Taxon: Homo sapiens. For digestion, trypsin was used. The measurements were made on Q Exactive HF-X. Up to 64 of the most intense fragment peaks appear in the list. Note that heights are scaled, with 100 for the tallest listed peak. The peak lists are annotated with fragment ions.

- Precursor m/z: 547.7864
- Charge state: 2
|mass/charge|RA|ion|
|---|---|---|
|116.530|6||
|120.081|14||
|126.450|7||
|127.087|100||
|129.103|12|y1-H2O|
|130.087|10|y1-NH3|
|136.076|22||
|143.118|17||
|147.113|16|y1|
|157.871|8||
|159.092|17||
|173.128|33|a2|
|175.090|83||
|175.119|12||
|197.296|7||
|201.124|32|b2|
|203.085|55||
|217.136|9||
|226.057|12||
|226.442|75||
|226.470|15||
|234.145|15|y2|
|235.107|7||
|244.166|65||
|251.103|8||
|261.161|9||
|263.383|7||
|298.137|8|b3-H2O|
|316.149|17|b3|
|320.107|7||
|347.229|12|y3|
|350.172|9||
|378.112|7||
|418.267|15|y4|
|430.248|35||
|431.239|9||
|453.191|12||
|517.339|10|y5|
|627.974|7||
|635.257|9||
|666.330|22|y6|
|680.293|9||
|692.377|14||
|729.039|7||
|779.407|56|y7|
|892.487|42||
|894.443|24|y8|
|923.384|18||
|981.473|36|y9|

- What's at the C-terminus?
  Lysine, i.e. K.

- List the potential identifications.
  ISDLC(mmts)VALSK (0.90)